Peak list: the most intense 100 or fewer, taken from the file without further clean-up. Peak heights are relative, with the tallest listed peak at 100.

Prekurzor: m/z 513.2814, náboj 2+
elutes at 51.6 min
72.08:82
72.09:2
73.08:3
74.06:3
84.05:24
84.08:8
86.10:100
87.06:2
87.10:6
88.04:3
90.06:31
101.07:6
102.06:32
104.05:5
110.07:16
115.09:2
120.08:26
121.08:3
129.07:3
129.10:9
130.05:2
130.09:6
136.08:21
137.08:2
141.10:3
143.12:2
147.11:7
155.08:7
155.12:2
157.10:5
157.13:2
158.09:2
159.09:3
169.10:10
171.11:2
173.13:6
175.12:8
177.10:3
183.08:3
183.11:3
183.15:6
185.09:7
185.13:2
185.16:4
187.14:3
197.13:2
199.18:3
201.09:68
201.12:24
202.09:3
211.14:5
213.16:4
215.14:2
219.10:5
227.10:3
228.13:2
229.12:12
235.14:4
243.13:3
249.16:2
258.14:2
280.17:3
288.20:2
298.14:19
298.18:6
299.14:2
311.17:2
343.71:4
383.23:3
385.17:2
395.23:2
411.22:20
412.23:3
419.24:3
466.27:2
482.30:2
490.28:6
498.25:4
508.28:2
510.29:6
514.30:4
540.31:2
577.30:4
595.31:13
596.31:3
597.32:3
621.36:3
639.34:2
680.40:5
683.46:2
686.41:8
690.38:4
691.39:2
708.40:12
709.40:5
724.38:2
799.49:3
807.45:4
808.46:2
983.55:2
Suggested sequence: SPLPAELVEA, probability 0.99
Formula: C46H76N10O16
Monoisotopic mass: 1024.5441 Da
Explained intensity: 69%
Residues the ladder does not order: S1-P2
Fragment ions:
mz,ion
90.06,y1
219.10,y2
185.09,b2
298.18,b3
395.23,b4
466.27,b5
595.31,b6
708.40,b7
807.45,b8
201.09,y2-H2O
280.17,b3-H2O
577.30,b6-H2O
690.38,b7-H2O
157.10,a2
680.40,a7
141.10,int PA-CO
169.10,int PA
183.15,int PL-CO
185.16,int LV-CO
201.12,int VE-CO
211.14,int PL
213.16,int LV
215.14,int EL-CO
229.12,int VE
243.13,int EL
298.14,int PAE
411.22,int LPAE
510.29,int PAELV
621.36,int PLPAEL
639.34,int PAELVE
72.08,V immonium
84.05,E-H2O immonium
86.10,L/I immonium
102.06,E immonium
73.08,V immonium+i
87.10,L/I immonium+i
202.09,y2-H2O+i
299.14,int PAE+i
412.23,int LPAE+i
596.31,b6+i
691.39,b7-H2O+i
709.40,b7+i
808.46,b8+i

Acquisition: Protease: trypsin. Note that fragmentation was by HCD.